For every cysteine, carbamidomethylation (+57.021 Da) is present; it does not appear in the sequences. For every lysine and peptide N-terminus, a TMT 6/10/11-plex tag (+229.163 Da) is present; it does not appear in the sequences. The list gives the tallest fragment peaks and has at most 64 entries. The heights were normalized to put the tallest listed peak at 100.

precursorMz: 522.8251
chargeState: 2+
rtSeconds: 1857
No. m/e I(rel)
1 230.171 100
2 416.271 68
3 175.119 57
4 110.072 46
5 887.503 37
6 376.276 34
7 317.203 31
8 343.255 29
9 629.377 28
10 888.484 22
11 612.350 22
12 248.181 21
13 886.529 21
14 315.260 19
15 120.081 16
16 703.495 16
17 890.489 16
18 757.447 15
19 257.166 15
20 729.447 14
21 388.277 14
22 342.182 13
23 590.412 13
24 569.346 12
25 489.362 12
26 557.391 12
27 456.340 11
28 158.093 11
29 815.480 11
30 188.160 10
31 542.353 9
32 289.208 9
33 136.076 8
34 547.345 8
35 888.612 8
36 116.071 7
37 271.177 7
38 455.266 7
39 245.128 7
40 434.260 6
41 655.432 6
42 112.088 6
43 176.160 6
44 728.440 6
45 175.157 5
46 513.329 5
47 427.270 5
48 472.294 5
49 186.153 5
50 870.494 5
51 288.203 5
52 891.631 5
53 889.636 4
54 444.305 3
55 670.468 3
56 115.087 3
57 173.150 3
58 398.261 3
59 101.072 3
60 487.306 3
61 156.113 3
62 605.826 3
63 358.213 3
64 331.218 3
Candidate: SVPPFLR - strong, 90%
Modified residues: only the fixed ones; Formula: C47[13C]4H82N11[15N]O11; Explained intensity: 48%; Protein match: Chitinase-3-like protein 1 (CHI3L1, P36222); Organism: Homo sapiens; Neutral mass: 1043.636 Da; Order taken from the database: P4-F5
Ion assignments: 175.119: y1, 288.203: y2, 629.377: y5, 728.440: y6, 317.203: b1, 416.271: b2, 513.329: b3, 757.447: b5, 158.093: y1-NH3, 271.177: y2-NH3, 612.350: y5-NH3, 398.261: b2-H2O, 289.208: a1, 388.277: a2, 729.447: a5, 342.182: internal PPF, 358.213: internal PFL, 455.266: internal PPFL, 112.088: immonium R-NH3, 120.081: immonium F, 230.171: cleaved tag

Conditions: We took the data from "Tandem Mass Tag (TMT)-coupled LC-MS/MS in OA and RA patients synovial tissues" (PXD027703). The sample is from Homo sapiens. Conditions of this sample: run type: fraction series; material: synovial tissue; mixed groups: rheumatoid arthritis pools and osteoarthritis pools; extract: high pH reversed-phase peptide fraction. Proteolysis: trypsin. MS instrument: Q Exactive | fragmentation: HCD.